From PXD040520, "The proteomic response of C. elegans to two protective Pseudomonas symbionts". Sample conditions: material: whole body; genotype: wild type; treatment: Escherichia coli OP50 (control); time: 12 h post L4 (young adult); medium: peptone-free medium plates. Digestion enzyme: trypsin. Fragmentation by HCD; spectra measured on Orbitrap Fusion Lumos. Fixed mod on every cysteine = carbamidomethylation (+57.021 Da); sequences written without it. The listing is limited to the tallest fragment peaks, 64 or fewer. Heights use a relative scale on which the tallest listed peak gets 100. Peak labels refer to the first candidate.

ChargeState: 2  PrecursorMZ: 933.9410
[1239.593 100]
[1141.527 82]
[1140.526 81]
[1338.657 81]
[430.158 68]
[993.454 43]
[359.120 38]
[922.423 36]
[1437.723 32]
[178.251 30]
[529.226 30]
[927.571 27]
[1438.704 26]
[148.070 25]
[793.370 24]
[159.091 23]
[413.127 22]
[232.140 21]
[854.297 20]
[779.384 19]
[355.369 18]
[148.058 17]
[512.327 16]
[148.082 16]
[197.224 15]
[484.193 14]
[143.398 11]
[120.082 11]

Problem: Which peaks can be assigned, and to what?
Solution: 232.140 = y2, 793.370 = y6, 922.423 = y7, 993.454 = y8, 1140.526 = y9, 1239.593 = y10, 1338.657 = y11, 1437.723 = y12, 359.120 = b3, 430.158 = b4, 529.226 = b5, 413.127 = b4-NH3, 120.082 = immonium F, 159.091 = immonium W, 1141.527 = y9 M+1

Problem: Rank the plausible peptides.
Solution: {"DNEAVVVFAENNFWGR": "99%"}